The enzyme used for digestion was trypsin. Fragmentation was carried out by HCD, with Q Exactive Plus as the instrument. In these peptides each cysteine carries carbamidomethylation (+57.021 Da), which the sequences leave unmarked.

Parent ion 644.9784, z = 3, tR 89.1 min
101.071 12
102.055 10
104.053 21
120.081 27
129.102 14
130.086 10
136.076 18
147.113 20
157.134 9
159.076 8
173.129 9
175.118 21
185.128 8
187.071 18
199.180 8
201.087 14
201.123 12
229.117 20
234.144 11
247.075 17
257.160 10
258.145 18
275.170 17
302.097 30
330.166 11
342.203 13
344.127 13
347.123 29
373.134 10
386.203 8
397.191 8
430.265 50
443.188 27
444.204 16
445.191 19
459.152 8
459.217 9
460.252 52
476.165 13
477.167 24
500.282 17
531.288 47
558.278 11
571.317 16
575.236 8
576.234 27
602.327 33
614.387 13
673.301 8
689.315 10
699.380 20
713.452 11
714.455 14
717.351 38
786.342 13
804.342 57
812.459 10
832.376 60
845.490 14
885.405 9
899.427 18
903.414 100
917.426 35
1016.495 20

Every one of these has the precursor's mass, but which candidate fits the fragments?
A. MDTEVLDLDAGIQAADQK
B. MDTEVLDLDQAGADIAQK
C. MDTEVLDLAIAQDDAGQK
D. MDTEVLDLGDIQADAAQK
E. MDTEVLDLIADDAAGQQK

E: MDTEVLDLIADDAAGQQK. The b and y ions that match come to 9 for A, 9 for B, 10 for C, 9 for D and 15 for E.

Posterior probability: 99%
Interpreted peaks: y9 (903.414), y8 (832.376), b7 (804.342), y4 (460.252), y5 (531.288), y7 (717.351), b8 (917.426), y6 (602.327), internal-ADD (302.097), b5 (576.234), b4 (477.167), immonium M (104.053), y1 (147.113), internal-EV (229.117), y10 (1016.495), internal-DTEV (445.191), internal-AD (187.071), y2-NH3 (258.145), y2 (275.170), b2 (247.075), y1-H2O (129.102), b7-H2O (786.342), internal-EVL (342.203), internal-EV-CO (201.123), immonium Q (101.071), internal-TEV (330.166), b6 (689.315), y2-H2O (257.160), immonium E (102.055), y1-NH3 (130.086), internal-ADDA (373.134), y9-H2O (885.405), internal-IA-CO (157.134), y3-NH3 (386.203), internal-IA (185.128), internal-AD-CO (159.076), b4-H2O (459.152)